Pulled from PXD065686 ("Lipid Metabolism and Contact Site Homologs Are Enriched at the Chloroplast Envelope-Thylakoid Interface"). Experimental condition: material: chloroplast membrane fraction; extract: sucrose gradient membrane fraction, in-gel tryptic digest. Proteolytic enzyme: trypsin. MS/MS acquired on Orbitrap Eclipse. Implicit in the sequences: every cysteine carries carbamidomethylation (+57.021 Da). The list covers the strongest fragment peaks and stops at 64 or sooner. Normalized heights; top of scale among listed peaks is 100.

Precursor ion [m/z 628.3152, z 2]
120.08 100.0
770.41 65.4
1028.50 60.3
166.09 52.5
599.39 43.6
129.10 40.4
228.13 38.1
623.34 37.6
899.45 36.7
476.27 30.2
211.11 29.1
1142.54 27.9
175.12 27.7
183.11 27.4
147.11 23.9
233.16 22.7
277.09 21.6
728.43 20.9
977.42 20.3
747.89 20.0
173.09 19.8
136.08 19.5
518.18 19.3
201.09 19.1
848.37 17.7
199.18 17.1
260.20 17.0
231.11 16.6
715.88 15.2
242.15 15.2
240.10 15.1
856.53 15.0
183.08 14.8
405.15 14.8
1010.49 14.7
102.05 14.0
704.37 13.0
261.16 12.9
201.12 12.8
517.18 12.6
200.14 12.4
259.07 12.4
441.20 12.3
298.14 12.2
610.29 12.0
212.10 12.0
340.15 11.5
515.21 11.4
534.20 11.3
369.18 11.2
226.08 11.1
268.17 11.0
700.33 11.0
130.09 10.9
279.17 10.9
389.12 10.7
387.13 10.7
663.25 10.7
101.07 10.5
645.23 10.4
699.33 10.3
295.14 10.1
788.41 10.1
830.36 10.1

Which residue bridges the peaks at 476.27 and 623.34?
A gap of 147.07 fits phenylalanine (F), residue mass 147.07.

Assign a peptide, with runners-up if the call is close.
{"LNEEFFSEIK": 0.99}

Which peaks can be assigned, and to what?
147.11 = y1, 260.20 = y2, 476.27 = y4, 623.34 = y5, 770.41 = y6, 899.45 = y7, 1028.50 = y8, 1142.54 = y9, 228.13 = b2, 129.10 = y1-H2O, 130.09 = y1-NH3, 1010.49 = y8-H2O, 211.11 = b2-NH3, 340.15 = b3-NH3, 200.14 = a2, 102.05 = imm(E), 120.08 = imm(F)

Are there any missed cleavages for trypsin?
None were missed.

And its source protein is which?
Uncharacterized protein (KIW84_025246, A0A9D4YJ12, Pisum sativum), residues 120 to 129.